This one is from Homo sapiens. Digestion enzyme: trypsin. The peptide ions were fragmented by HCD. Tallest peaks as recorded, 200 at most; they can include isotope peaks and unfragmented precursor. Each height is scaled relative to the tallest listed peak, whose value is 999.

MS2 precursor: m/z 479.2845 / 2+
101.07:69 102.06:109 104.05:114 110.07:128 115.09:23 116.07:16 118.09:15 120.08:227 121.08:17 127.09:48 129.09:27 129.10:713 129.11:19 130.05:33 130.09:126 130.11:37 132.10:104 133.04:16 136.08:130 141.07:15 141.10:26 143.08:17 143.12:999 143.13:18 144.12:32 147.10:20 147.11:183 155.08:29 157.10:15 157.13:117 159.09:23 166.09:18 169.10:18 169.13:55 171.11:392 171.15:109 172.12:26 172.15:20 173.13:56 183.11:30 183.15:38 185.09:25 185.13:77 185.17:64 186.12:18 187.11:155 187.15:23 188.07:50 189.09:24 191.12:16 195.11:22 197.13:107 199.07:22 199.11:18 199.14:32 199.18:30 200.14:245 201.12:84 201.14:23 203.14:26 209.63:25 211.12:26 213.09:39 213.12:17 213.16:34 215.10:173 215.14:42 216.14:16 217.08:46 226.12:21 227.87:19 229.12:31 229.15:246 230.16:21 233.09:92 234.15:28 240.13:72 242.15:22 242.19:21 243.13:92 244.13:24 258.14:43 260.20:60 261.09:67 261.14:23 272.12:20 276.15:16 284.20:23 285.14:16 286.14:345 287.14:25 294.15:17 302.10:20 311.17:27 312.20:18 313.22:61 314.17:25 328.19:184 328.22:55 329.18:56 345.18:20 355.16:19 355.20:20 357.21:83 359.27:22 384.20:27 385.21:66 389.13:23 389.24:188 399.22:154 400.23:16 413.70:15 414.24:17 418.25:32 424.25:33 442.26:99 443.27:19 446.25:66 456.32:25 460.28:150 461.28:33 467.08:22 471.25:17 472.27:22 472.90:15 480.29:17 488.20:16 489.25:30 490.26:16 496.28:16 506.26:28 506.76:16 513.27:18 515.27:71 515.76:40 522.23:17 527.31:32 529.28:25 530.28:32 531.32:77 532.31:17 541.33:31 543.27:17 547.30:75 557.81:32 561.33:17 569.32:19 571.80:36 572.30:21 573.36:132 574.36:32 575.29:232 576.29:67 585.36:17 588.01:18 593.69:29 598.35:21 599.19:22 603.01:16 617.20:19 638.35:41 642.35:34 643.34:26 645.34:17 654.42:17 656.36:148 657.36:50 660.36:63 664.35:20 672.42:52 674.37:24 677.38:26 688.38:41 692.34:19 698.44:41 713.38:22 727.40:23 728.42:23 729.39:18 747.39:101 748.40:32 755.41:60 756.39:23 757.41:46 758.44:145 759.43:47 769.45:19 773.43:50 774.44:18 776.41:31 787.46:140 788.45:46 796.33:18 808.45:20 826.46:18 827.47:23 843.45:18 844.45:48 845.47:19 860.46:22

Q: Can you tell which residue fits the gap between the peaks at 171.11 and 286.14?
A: Between the peaks lies a gap of 115.03, matching aspartate (D), for which the residue mass is 115.03.

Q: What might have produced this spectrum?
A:
1. AVDVLAKEI (secure, 99%)

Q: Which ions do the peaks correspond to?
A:
mz,ion
143.12,a2
171.11,b2
286.14,b3
389.24,y3
328.19,int(DVL)
399.22,int(DVLA)
460.28,y4
787.46,y7
573.36,y5
102.06,E immonium
132.10,y1
442.26,y4-H2O
243.13,y2-H2O
357.21,a4
385.21,b4
313.22,int(LAK)
329.18,int(AKE)
788.45,y7 isotope
258.14,a3
461.28,y4 isotope
574.36,y5 isotope
144.12,a2 isotope
311.17,int(AKE-H2O)
172.12,b2 isotope
314.17,int(VDV)
287.14,b3 isotope
284.20,int(VLA)
261.14,y2
443.27,y4-H2O isotope
769.45,y7-H2O
654.42,y6-H2O
400.23,int(DVLA) isotope

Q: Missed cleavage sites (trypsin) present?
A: 1 in total, after K7.